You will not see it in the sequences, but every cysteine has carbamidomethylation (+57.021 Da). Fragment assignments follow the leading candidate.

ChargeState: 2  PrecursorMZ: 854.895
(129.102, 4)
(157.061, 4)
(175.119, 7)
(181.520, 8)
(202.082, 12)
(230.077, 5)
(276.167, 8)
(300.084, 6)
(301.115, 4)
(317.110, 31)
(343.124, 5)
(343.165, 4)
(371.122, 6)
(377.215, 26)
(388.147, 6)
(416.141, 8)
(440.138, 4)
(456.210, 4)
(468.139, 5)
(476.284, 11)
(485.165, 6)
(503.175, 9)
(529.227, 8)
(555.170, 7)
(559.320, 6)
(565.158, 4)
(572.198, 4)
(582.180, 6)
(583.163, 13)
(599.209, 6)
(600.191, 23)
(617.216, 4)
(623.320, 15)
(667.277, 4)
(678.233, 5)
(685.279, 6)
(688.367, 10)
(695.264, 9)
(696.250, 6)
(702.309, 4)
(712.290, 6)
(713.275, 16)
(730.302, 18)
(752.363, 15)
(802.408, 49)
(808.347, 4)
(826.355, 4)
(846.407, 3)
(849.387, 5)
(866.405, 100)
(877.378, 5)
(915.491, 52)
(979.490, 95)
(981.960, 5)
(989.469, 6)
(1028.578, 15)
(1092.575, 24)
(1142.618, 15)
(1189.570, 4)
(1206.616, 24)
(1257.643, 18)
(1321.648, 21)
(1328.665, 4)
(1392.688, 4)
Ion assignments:
175.119 y1
202.082 b2
230.077 int. ND
276.167 y2
300.084 b3-NH3
301.115 int. NDA
317.110 b3
343.165 int. DNL
371.122 b4-NH3
377.215 y3
388.147 b4
416.141 int. NDAD
476.284 y4
485.165 b5-H2O
503.175 b5
559.320 y5-CH4SO
599.209 b6-H2O
600.191 b6-NH3
617.216 b6
623.320 y5
688.367 y6-CH4SO
702.309 a7
712.290 b7-H2O
713.275 b7-NH3
730.302 b7
752.363 y6
802.408 y7-CH4SO
826.355 b8-NH3
849.387 y7-NH3
866.405 y7
915.491 y8-CH4SO
979.490 y8
1028.578 y9-CH4SO
1092.575 y9
1142.618 y10-CH4SO
1206.616 y10
1257.643 y11-CH4SO
1321.648 y11
1392.688 y12
Candidate peptides:
1. SNDADNLINEM(ox)VTTR	secure
Calculated monoisotopic mass: 1707.7734 Da
Bond coverage: 13 of 14
Residues the ladder does not order: S1-N2

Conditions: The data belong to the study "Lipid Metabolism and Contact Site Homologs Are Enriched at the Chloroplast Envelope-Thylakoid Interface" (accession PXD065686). The sample was obtained from Lathyrus oleraceus. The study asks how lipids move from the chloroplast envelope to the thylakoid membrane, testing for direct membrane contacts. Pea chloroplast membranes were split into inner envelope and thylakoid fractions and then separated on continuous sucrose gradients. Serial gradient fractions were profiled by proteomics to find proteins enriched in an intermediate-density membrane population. The protein sample was treated with trypsin for digestion. Note that the instrument was Orbitrap Eclipse.